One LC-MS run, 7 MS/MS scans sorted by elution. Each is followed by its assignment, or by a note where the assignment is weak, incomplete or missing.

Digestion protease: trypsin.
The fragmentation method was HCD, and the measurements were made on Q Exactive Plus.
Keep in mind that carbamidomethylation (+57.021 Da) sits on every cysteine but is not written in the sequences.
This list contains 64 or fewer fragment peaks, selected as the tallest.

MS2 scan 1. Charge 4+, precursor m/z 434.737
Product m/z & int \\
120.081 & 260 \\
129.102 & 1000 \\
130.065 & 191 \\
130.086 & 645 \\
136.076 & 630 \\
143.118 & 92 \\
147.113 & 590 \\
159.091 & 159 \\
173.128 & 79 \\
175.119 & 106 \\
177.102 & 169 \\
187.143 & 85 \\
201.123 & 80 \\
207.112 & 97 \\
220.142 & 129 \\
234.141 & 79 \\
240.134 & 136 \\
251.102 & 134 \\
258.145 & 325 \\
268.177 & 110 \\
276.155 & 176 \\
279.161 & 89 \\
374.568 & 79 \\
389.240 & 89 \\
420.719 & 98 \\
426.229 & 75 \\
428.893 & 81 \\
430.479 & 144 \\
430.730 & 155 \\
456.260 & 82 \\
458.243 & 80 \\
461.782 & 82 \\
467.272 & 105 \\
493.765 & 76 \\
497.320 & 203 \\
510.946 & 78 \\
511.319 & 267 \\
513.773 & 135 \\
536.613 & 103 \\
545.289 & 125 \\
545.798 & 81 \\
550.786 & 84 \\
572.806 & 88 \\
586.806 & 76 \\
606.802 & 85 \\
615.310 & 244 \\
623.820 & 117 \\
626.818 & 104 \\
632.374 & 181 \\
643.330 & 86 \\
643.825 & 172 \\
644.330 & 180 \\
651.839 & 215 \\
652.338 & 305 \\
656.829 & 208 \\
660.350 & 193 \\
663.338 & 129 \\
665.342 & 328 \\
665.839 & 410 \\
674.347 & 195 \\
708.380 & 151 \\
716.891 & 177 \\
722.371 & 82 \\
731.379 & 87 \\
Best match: KLYADRLEAQ(deam)GTIEK
Assignment confidence: uncertain
Observed mass: 1734.919 Da
Fragment annotation:
147.113,y1
276.155,y2
389.240,y3
536.613,y14^3+
623.820,b11^2+
674.347,b12^2+
129.102,y1-H2O
130.086,y1-NH3
258.145,y2-H2O
586.806,b10-NH3^2+
615.310,b11-NH3^2+
665.342,b12-H2O^2+
665.839,b12-NH3^2+
722.371,b13-NH3^2+
430.479,precursor-NH3^4+
136.076,imm(Y)
430.730,precursor-NH3^4+ isotope

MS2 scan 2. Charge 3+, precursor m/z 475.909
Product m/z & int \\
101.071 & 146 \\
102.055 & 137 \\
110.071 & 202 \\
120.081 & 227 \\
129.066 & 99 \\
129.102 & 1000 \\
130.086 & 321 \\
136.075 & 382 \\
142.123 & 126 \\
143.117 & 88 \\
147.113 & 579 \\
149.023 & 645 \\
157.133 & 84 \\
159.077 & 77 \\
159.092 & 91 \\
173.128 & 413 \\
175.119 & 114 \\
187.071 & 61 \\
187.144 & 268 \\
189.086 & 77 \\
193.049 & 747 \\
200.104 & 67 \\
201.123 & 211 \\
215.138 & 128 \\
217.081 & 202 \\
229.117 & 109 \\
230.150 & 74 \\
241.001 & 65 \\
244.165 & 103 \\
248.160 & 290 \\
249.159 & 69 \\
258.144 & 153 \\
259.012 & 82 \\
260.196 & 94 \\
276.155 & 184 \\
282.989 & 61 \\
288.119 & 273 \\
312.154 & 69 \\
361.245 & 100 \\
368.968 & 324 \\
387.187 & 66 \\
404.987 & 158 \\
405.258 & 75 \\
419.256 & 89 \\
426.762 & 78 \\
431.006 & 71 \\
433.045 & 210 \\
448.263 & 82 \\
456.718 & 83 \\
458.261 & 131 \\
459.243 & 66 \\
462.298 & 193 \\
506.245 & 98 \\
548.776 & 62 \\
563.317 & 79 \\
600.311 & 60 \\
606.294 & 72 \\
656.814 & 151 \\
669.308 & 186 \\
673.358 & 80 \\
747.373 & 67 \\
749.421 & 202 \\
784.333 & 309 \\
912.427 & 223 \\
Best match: ITDAIKN(deam)YTEEK
Assignment confidence: secure
Chemical formula: C62H100N14O24
Monoisotopic mass: 1424.7035 Da
Share of listed intensity explained: 41%
Observed mass: 1424.705 Da
Fragment annotation:
147.113,y1
276.155,y2
506.245,y4
669.308,y5
784.333,y6
912.427,y7
456.718,y7^2+
548.776,y9^2+
606.294,y10^2+
656.814,y11^2+
215.138,b2
129.102,y1-H2O
130.086,y1-NH3
258.144,y2-H2O
387.187,y3-H2O
312.154,b3-H2O
187.144,a2
288.119,internal TDA
102.055,imm(E)
136.075,imm(Y)

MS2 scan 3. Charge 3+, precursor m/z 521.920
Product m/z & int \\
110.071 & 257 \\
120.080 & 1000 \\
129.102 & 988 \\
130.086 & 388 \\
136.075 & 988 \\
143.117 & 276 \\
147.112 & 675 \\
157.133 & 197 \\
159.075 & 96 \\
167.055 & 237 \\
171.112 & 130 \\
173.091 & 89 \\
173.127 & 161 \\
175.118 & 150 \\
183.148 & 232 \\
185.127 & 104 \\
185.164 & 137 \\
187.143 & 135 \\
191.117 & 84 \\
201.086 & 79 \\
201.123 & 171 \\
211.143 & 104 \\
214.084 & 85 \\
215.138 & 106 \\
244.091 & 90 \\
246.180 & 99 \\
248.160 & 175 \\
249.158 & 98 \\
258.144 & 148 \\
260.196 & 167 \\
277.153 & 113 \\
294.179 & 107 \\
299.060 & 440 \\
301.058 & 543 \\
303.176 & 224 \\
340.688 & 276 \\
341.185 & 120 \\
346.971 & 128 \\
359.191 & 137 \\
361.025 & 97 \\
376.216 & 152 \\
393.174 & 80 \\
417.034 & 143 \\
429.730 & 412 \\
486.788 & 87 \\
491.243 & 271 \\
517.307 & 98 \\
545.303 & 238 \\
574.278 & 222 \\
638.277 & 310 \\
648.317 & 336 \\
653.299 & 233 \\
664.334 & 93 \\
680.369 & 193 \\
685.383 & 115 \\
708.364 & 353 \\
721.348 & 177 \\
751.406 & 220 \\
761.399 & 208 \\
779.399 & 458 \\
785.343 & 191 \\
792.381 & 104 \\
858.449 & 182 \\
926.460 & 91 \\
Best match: SLRSTYAFM(ox)N(deam)QTK
Assignment confidence: probable
Chemical formula: C67H106N18O23S
Monoisotopic mass: 1562.7399 Da
Share of listed intensity explained: 55%
Observed mass: 1562.738 Da
Fragment annotation:
147.112,y1
248.160,y2
376.216,y3
491.243,y4
638.277,y5
785.343,y6
393.174,y6^2+
201.123,b2
545.303,b5
708.364,b6
779.399,b7
926.460,b8
129.102,y1-H2O
130.086,y1-NH3
359.191,y3-NH3
574.278,y5-CH4SO
721.348,y6-CH4SO
792.381,y7-CH4SO
761.399,b7-H2O
173.127,a2
517.307,a5
680.369,a6
751.406,a7
244.091,internal N(deam)Q
120.080,imm(F)
136.075,imm(Y)

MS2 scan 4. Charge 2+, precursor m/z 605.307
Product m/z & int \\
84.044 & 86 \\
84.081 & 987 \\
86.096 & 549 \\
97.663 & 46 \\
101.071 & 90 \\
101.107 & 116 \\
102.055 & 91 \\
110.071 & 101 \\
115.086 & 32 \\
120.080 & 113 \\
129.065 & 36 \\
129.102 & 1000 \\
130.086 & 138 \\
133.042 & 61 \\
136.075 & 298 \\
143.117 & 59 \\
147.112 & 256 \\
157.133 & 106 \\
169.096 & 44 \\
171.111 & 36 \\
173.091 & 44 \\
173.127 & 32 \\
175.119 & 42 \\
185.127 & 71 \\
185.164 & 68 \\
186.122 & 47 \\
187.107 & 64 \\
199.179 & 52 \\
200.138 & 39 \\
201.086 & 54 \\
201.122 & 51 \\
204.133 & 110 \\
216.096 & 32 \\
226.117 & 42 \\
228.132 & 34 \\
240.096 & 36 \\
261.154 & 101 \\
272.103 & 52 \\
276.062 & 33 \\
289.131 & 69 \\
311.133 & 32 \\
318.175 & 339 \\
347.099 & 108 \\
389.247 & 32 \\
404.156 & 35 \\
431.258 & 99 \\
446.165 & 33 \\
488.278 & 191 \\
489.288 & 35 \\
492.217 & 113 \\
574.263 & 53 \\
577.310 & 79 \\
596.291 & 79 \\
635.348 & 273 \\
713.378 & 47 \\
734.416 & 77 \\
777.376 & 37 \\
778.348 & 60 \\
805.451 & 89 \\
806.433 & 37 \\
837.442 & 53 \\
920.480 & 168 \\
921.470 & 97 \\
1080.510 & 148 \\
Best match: KCDAVFGIGGGK at M+1
Assignment confidence: secure
Chemical formula: C52H85N15O16S
Monoisotopic mass: 1207.6019 Da
Share of listed intensity explained: 73%
Observed mass: 1208.599 Da (M+1 peak)
Fragment annotation:
147.112,y1
204.133,y2
261.154,y3
318.175,y4
431.258,y5
488.278,y6
635.348,y7
734.416,y8
805.451,y9
920.480,y10
1080.510,y11
289.131,b2
404.156,b3
574.263,b5
778.348,b7
129.102,y1-H2O
130.086,y1-NH3
186.122,y2-H2O
187.107,y2-NH3
272.103,b2-NH3
101.107,a1
596.291,precursor-NH3^2+
143.117,internal AV-CO
171.111,internal AV
228.132,internal GIG
276.062,internal CD
347.099,internal CDA
446.165,internal CDAV
84.081,imm(K-NH3)
86.096,imm(L/I)
120.080,imm(F)
133.042,imm(C(cam))

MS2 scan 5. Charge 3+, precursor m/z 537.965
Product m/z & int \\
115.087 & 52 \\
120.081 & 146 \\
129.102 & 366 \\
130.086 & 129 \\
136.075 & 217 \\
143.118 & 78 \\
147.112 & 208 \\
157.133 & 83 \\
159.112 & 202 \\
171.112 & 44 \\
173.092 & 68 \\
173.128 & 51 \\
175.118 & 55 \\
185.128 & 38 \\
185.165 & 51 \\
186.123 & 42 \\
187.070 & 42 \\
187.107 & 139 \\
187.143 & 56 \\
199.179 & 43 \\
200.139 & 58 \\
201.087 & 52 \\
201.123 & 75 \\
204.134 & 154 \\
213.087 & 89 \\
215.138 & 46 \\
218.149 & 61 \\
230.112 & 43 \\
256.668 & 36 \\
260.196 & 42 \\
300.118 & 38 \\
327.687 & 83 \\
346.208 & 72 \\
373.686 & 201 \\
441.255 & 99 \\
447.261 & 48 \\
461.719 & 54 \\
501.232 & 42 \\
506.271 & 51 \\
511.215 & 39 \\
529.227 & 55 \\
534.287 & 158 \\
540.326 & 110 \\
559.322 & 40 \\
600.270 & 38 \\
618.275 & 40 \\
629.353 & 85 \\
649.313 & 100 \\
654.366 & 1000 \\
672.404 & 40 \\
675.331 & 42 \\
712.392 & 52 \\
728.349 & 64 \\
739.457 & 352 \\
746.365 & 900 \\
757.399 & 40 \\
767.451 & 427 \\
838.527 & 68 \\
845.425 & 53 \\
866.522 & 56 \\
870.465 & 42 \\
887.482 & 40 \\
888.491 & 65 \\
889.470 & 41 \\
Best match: ARAAAVNIVPN(deam)STGAAK
Assignment confidence: secure
Chemical formula: C68H118N22O23
Monoisotopic mass: 1610.8740 Da
Share of listed intensity explained: 67%
Observed mass: 1610.873 Da
Fragment annotation:
147.112,y1
218.149,y2
346.208,y4
534.287,y6
649.313,y7
746.365,y8
373.686,y8^2+
441.255,b5
540.326,b6
654.366,b7
327.687,b7^2+
767.451,b8
866.522,b9
129.102,y1-H2O
130.086,y1-NH3
200.139,y2-H2O
201.123,y2-NH3
728.349,y8-H2O
739.457,a8
838.527,a9
143.118,internal AV-CO
171.112,internal AV
213.087,internal PN(deam)
230.112,internal TGA
300.118,internal PN(deam)S
529.227,internal PN(deam)STGA

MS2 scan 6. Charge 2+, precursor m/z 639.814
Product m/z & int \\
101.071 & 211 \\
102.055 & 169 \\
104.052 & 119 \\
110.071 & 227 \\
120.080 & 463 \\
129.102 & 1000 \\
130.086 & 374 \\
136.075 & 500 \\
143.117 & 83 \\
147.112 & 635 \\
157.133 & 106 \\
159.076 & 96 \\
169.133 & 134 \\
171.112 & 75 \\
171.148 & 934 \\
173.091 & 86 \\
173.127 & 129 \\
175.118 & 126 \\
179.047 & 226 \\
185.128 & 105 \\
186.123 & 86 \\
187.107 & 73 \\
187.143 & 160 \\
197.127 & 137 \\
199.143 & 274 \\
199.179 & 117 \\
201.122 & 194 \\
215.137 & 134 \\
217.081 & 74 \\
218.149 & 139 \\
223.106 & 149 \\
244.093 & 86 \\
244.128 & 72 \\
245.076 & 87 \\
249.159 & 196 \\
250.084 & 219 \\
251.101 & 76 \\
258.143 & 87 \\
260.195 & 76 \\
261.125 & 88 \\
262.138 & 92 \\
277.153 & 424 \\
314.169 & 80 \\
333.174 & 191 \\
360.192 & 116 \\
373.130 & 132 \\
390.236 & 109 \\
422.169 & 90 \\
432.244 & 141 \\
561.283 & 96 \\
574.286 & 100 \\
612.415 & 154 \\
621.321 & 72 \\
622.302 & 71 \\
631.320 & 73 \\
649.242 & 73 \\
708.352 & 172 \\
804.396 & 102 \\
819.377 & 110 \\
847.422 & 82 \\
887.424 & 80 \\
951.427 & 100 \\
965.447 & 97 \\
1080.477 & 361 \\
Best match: VVDQ(deam)QFEVADK
Assignment confidence: uncertain
Could also be: VVDQQ(deam)FEVADK - uncertain
Too few site-determining ions to place the modification firmly.
Observed mass: 1277.613 Da
Fragment annotation for the first candidate:
147.112,y1
262.138,y2
333.174,y3
432.244,y4
561.283,y5
708.352,y6
965.447,y8
1080.477,y9
199.143,b2
314.169,b3
129.102,y1-H2O
130.086,y1-NH3
244.128,y2-H2O
819.377,y7-NH3
171.148,a2
373.130,internal DQ(deam)Q
101.071,imm(Q)
102.055,imm(E)
120.080,imm(F)

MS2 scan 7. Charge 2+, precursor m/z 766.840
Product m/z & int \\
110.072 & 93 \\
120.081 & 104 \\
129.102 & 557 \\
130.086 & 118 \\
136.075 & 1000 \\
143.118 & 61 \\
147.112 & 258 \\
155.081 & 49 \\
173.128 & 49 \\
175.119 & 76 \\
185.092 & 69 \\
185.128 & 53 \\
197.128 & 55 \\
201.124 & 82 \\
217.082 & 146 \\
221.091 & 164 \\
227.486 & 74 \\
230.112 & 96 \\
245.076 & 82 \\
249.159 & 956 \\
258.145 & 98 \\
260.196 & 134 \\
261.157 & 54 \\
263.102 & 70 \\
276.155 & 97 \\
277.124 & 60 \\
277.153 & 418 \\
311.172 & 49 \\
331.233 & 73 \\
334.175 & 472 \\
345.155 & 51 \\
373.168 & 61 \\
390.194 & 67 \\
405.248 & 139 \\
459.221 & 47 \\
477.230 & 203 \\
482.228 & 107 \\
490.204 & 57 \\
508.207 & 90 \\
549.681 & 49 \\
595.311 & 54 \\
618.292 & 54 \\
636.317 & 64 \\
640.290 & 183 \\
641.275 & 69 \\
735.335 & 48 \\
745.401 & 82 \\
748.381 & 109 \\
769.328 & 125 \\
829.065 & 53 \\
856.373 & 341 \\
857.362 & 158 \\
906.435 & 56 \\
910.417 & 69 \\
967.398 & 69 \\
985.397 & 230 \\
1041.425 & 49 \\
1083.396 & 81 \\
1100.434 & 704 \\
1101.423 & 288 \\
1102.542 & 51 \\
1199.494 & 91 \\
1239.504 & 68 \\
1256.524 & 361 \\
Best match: unidentified
Observed mass: 1531.665 Da